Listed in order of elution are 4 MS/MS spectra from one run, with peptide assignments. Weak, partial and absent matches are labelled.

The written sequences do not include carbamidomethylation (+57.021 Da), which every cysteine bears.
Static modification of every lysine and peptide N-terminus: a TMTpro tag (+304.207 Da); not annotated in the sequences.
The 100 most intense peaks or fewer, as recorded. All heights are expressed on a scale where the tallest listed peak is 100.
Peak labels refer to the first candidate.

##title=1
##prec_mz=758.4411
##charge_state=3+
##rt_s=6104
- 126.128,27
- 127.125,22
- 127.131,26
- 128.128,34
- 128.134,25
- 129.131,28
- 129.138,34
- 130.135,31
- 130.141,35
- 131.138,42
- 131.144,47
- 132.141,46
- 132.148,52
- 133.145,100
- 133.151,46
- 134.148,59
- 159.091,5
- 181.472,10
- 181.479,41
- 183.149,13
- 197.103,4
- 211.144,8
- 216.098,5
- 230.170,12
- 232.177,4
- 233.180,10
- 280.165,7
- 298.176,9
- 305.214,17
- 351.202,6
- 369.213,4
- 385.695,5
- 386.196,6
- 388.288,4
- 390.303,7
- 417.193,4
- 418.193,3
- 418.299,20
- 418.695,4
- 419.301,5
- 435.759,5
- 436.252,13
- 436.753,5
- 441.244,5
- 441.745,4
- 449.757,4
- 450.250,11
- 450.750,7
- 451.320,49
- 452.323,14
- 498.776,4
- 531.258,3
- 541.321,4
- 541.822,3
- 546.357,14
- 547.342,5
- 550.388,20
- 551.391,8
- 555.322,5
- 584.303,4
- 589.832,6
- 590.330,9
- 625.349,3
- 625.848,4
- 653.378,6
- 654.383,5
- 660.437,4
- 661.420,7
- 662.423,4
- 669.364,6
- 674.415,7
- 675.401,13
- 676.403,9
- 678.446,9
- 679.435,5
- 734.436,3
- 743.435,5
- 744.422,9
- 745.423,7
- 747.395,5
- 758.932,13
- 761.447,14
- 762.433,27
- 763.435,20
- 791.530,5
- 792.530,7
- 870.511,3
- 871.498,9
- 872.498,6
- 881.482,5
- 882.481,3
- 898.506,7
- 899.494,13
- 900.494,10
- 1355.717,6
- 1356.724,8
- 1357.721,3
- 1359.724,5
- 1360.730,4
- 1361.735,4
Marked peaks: {"451.320": "y1", "550.388": "y2", "678.446": "y3", "791.530": "y4", "418.299": "b1", "546.357": "b2", "675.401": "b3", "762.433": "b4", "899.494": "b5", "450.250": "b5^2", "498.776": "b6^2", "555.322": "b7^2", "660.437": "y3-H2O", "661.420": "y3-NH3", "744.422": "b4-H2O", "881.482": "b5-H2O", "441.244": "b5-H2O^2", "589.832": "b8-H2O^2", "625.349": "b9-H2O^2", "390.303": "a1", "734.436": "a4", "871.498": "a5", "183.149": "internal PL-CO", "211.144": "internal PL", "216.098": "internal SQ", "280.165": "internal PLS-H2O", "298.176": "internal PLS", "369.213": "internal PLSA", "584.303": "internal PLSASQ", "305.214": "cleaved tag", "126.128": "reporter", "127.125": "reporter", "127.131": "reporter", "128.128": "reporter", "128.134": "reporter", "129.131": "reporter", "129.138": "reporter", "130.135": "reporter", "130.141": "reporter", "131.138": "reporter", "131.144": "reporter", "132.141": "reporter", "132.148": "reporter", "133.145": "reporter", "133.151": "reporter", "134.148": "reporter", "419.301": "b1 M+1", "441.745": "b5-H2O^2 M+1", "450.750": "b5^2 M+1", "452.323": "y1 M+1", "551.391": "y2 M+1", "590.330": "b8-H2O^2 M+1", "625.848": "b9-H2O^2 M+1", "662.423": "y3-NH3 M+1", "676.403": "b3 M+1", "745.423": "b4-H2O M+1", "763.435": "b4 M+1", "872.498": "a5 M+1", "882.481": "b5-H2O M+1", "900.494": "b5 M+1"}
Interpretation: LQQ(deam)SHPLSASQIQVK
Probability: 0.60
Close rivals: LQ(deam)QSHPLSASQIQVK, probability 0.30
These differ only in where the modification sits.
Taxon: Mus musculus
Measured neutral mass: 2272.301 Da

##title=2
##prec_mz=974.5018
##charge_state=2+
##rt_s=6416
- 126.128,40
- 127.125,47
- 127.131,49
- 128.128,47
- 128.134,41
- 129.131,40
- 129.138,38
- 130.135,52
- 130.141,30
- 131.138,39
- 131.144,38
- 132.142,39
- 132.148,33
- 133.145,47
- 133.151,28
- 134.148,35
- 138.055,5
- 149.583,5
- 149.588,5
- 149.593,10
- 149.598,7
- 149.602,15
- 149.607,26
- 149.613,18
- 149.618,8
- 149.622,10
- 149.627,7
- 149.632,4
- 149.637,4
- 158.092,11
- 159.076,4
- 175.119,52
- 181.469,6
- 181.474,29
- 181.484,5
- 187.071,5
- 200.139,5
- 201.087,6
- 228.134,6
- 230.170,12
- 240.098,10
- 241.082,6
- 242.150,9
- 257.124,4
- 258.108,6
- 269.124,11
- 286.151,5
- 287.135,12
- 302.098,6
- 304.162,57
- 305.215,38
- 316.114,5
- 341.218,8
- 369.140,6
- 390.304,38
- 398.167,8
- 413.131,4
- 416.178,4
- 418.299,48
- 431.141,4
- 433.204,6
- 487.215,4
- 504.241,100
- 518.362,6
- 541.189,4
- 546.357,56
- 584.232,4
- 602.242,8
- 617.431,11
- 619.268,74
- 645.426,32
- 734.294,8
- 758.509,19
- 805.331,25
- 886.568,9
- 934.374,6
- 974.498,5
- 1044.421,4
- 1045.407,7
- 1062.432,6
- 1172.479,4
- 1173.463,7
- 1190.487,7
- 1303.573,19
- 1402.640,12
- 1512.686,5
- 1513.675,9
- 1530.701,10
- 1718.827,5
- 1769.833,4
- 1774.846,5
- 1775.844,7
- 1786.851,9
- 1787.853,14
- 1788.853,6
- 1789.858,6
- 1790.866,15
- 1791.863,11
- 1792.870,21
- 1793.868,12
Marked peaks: {"175.119": "y1", "304.162": "y2", "433.204": "y3", "504.241": "y4", "619.268": "y5", "734.294": "y6", "805.331": "y7", "934.374": "y8", "1062.432": "y9", "1190.487": "y10", "1303.573": "y11", "1402.640": "y12", "1530.701": "y13", "418.299": "b1", "546.357": "b2", "645.426": "b3", "758.509": "b4", "886.568": "b5", "158.092": "y1-NH3", "286.151": "y2-H2O", "287.135": "y2-NH3", "416.178": "y3-NH3", "487.215": "y4-NH3", "602.242": "y5-NH3", "1044.421": "y9-H2O", "1045.407": "y9-NH3", "1172.479": "y10-H2O", "1173.463": "y10-NH3", "1512.686": "y13-H2O", "1513.675": "y13-NH3", "390.304": "a1", "518.362": "a2", "617.431": "a3", "974.498": "p^2", "159.076": "internal AD-CO", "187.071": "internal AD", "200.139": "internal QV-CO", "201.087": "internal Q(deam)A", "228.134": "internal QV", "242.150": "internal LQ", "257.124": "internal QQ", "258.108": "internal QQ(deam)", "302.098": "internal ADD", "316.114": "internal Q(deam)AD", "341.218": "internal QVL", "431.141": "internal Q(deam)ADD", "305.215": "cleaved tag", "126.128": "reporter", "127.125": "reporter", "127.131": "reporter", "128.128": "reporter", "128.134": "reporter", "129.131": "reporter", "129.138": "reporter", "130.135": "reporter", "130.141": "reporter", "131.138": "reporter", "131.144": "reporter", "132.142": "reporter", "132.148": "reporter", "133.145": "reporter", "133.151": "reporter", "134.148": "reporter"}
Interpretation: IQVLQQQ(deam)ADDAEER
Probability: 0.98
Bond coverage: 13 of 13
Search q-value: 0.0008
Measured neutral mass: 1946.989 Da
Order taken from the database: none

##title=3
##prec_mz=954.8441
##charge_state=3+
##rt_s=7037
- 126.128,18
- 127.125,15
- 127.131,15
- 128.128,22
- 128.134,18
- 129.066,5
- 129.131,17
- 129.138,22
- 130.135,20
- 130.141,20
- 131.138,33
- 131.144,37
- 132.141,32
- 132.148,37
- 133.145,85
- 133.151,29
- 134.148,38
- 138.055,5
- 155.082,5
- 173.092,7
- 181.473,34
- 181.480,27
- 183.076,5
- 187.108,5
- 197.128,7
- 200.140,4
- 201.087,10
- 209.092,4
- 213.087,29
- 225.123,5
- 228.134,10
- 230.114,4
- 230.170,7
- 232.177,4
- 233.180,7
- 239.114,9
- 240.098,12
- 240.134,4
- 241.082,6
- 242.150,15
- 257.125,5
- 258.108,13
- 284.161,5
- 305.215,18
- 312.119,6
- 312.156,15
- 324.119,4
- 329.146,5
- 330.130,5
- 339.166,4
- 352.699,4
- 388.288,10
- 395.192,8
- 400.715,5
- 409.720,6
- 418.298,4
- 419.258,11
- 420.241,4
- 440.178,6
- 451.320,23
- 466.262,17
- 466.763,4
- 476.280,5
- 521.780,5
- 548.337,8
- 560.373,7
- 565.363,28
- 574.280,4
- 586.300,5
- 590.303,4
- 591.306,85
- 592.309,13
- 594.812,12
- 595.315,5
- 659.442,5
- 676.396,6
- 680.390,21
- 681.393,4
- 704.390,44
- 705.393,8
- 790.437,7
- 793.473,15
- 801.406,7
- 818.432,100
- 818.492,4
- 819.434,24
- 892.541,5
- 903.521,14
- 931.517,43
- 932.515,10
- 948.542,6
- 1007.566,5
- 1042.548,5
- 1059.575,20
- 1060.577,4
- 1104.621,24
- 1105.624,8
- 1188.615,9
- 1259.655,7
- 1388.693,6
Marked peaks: {"451.320": "y1", "565.363": "y2", "680.390": "y3", "793.473": "y4", "892.541": "y5", "1007.566": "y6", "1104.621": "y7", "419.258": "b1", "476.280": "b2", "591.306": "b3", "704.390": "b4", "818.432": "b5", "931.517": "b6", "1059.575": "b7", "1188.615": "b8", "1259.655": "b9", "1388.693": "b10", "548.337": "y2-NH3", "574.280": "b3-NH3", "801.406": "b5-NH3", "1042.548": "b7-NH3", "676.396": "a4", "790.437": "a5", "903.521": "a6", "173.092": "internal EA-CO", "183.076": "internal EA-H2O", "200.140": "internal IN-CO", "201.087": "internal EA", "213.087": "internal PD", "228.134": "internal IN", "230.114": "internal QE-CO", "240.098": "internal QE-H2O", "242.150": "internal LQ", "257.125": "internal QQ", "258.108": "internal QE", "312.119": "internal EAE-H2O", "312.156": "internal PDV", "329.146": "internal QEA", "330.130": "internal EAE", "305.215": "cleaved tag", "126.128": "reporter", "127.125": "reporter", "127.131": "reporter", "128.128": "reporter", "128.134": "reporter", "129.131": "reporter", "129.138": "reporter", "130.135": "reporter", "130.141": "reporter", "131.138": "reporter", "131.144": "reporter", "132.141": "reporter", "132.148": "reporter", "133.145": "reporter", "133.151": "reporter", "134.148": "reporter", "592.309": "b3 M+1", "681.393": "y3 M+1", "705.393": "b4 M+1", "819.434": "b5 M+1", "932.515": "b6 M+1", "1060.577": "b7 M+1", "1105.624": "y7 M+1"}
Interpretation: NGDINLQEAEIQQPDVLDNK via the M+1 peak
Probability: 0.99
Bond coverage: 17 of 19
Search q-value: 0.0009
Taxon: Mus musculus
Measured neutral mass: 2861.510 Da (M+1 peak)
Order taken from the database: I11-Q13

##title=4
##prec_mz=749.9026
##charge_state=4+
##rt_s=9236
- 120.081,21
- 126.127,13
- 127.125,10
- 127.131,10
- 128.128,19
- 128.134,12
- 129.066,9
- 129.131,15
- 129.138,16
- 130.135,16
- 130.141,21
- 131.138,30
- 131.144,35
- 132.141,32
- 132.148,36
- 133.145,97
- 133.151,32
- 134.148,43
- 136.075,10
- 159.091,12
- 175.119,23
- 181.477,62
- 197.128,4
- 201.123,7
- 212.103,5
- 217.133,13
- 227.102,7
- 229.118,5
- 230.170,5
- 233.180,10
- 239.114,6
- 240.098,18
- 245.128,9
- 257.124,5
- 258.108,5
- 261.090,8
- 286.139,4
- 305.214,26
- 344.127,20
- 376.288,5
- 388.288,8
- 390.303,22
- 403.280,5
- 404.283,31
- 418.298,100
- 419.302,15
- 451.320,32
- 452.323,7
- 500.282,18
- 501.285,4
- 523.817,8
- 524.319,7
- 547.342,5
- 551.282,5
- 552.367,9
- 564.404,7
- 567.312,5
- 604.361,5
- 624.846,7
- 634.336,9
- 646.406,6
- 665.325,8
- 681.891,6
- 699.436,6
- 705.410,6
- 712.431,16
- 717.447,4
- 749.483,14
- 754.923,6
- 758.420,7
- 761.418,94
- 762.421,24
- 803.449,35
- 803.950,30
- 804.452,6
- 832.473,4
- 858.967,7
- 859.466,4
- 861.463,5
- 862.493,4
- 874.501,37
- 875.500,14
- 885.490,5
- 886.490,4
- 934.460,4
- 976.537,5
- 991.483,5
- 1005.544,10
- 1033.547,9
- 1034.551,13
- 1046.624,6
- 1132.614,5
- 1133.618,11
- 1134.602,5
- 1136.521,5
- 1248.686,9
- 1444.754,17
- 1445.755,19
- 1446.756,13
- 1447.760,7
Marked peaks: {"175.119": "y1", "500.282": "y4", "1046.624": "y6", "523.817": "y6^2", "1248.686": "y8", "624.846": "y8^2", "754.923": "y10^2", "803.449": "y11^2", "418.298": "b1", "761.418": "b4", "874.501": "b5", "1005.544": "b6", "858.967": "y12-NH3^2", "390.303": "a1", "344.127": "internal PMD", "120.081": "imm. F", "305.214": "cleaved tag", "126.127": "reporter", "127.125": "reporter", "127.131": "reporter", "128.128": "reporter", "128.134": "reporter", "129.131": "reporter", "129.138": "reporter", "130.135": "reporter", "130.141": "reporter", "131.138": "reporter", "131.144": "reporter", "132.141": "reporter", "132.148": "reporter", "133.145": "reporter", "133.151": "reporter", "134.148": "reporter", "419.302": "b1 M+1", "501.285": "y4 M+1", "524.319": "y6^2 M+1", "762.421": "b4 M+1", "803.950": "y11^2 M+1", "804.452": "y11^2 M+2", "859.466": "y12-NH3^2 M+1", "875.500": "b5 M+1"}
Interpretation: IPMDIMEQQPFLSDNKPLDR via the M+1 peak
Probability: 0.99
Bond coverage: 10 of 19
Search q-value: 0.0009
Taxon: Mus musculus
Measured neutral mass: 2995.581 Da (M+1 peak)
Order taken from the database: P2-D4, E7-Q9, F11-L12, S13-D14, N15-K16, P17-D19

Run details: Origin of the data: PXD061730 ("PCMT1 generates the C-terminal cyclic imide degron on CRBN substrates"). Species in the dataset: Homo sapiens and Mus musculus. Urea lysis, reduction and alkylation, methanol-chloroform precipitation, Lys-C/trypsin digestion, TMTpro 16-plex labelling, high-pH reverse-phase fractionation into 20 pooled fractions, LC-MS/MS on an Orbitrap Eclipse. The sample: run type: fraction series; material: hippocampus; tmt channels: wild type and Crbn knockout mice (4 each); fraction: 14. Cleaved with trypsin. Run on Orbitrap Eclipse, fragmented with HCD.